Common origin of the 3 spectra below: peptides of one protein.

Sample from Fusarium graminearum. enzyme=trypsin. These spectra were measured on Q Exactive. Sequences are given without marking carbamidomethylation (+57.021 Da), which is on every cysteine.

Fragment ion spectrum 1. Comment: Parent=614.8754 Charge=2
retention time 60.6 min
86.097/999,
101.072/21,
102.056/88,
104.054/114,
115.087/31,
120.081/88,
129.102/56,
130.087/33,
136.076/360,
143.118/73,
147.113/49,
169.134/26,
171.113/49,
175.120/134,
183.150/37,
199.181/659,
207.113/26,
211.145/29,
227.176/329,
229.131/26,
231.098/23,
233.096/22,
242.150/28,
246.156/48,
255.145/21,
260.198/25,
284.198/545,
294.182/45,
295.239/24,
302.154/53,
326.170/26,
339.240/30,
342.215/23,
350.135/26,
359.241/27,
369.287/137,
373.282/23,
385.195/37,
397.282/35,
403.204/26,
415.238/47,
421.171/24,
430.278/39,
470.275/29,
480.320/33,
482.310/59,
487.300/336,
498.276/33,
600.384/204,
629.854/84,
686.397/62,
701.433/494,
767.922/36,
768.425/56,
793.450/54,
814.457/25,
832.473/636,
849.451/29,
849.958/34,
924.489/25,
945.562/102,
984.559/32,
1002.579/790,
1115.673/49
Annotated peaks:
m/z 86.097: immonium L/I
m/z 1002.579: y10
m/z 199.181: a2
m/z 832.473: y8
m/z 284.198: b3
m/z 701.433: y7
m/z 487.300: y5
m/z 227.176: b2
m/z 600.384: y6
m/z 369.287: a4
m/z 175.120: y1
m/z 104.054: immonium M
m/z 945.562: y9
m/z 143.118: int. LG-CO
m/z 302.154: int. GLM
m/z 1115.673: y11
m/z 171.113: int. LG
m/z 246.156: y2
m/z 415.238: int. LGLM
m/z 430.278: y4
m/z 397.282: b4
m/z 470.275: y5-NH3
m/z 242.150: int. IGA
m/z 359.241: y3
m/z 403.204: int. GLMT
m/z 229.131: y2-NH3
m/z 814.457: y8-H2O
m/z 342.215: y3-NH3
m/z 233.096: int. MT
Candidate: LLGLMTIGAIAR, very strong, 99%

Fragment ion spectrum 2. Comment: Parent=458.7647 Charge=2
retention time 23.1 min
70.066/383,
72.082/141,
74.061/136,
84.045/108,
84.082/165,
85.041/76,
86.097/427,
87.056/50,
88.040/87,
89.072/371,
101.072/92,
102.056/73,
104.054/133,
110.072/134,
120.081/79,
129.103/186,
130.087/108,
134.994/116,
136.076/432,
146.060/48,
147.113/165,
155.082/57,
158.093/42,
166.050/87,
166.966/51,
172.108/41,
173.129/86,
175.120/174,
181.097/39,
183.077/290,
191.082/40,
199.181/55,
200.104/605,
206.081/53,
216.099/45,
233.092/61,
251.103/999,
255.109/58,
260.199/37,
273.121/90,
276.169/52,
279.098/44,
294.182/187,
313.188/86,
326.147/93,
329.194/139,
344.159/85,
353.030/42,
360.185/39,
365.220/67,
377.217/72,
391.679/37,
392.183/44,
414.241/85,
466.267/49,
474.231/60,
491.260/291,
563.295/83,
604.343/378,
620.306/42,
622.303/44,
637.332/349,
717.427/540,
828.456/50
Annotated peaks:
m/z 200.104: b2
m/z 717.427: y6
m/z 86.097: immonium L/I
m/z 604.343: y5
m/z 491.260: y4
m/z 183.077: b2-NH3
m/z 175.120: y1
m/z 74.061: immonium T
m/z 84.045: immonium Q-NH3
m/z 101.072: immonium Q
m/z 313.188: b3
m/z 414.241: y7-H2O 2+
m/z 377.217: y3
m/z 474.231: y4-NH3
m/z 276.169: y2
m/z 87.056: immonium N
m/z 828.456: y7-NH3
m/z 158.093: y1-NH3
m/z 172.108: a2
m/z 360.185: y3-NH3
Candidate: AQLLNTTR, very strong, 99%

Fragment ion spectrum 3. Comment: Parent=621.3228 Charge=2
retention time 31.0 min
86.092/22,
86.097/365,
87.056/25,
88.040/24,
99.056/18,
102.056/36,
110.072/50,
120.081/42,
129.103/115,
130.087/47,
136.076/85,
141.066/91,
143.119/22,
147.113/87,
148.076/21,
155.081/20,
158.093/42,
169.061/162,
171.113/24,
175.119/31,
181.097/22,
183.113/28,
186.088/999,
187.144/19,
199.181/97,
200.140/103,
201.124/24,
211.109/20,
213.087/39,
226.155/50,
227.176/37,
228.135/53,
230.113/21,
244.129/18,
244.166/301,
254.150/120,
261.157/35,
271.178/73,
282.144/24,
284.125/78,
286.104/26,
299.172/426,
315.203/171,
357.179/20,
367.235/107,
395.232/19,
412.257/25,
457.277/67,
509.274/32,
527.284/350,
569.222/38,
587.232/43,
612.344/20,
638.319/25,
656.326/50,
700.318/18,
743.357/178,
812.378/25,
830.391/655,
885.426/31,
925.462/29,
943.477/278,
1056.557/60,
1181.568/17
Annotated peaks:
m/z 186.088: b2
m/z 830.391: y8
m/z 299.172: b3
m/z 86.097: immonium L/I
m/z 527.284: y5
m/z 244.166: y2
m/z 943.477: y9
m/z 743.357: y7
m/z 315.203: y3
m/z 169.061: b2-NH3
m/z 129.103: y1-H2O
m/z 200.140: int. NL-CO
m/z 199.181: int. LL-CO
m/z 147.113: y1
m/z 284.125: int. PDA
m/z 271.178: a3
m/z 1056.557: y10
m/z 228.135: int. NL
m/z 226.155: y2-H2O
m/z 656.326: y6
m/z 130.087: y1-NH3
m/z 158.093: a2
m/z 213.087: int. PD
m/z 227.176: int. LL
m/z 102.056: immonium E
m/z 509.274: y5-H2O
m/z 925.462: y9-H2O
m/z 183.113: int. LS-H2O
m/z 638.319: y6-H2O
m/z 87.056: immonium N
m/z 812.378: y8-H2O
m/z 412.257: b4
m/z 201.124: int. LS
m/z 282.144: b3-NH3
m/z 88.040: immonium D
m/z 395.232: b4-NH3
Candidate: ANLLSSEPDAPK, very strong, 99%

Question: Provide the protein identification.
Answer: Pyridoxal phosphate homeostasis protein (FUG_LOCUS258091, A0A2H3HD33, Gibberella zeae).

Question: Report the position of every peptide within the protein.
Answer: AQLLNTTR (118-125), ANLLSSEPDAPK (126-137), LLGLMTIGAIAR (177-188).

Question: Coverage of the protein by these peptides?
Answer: 32 of 263 residues, which is 12%.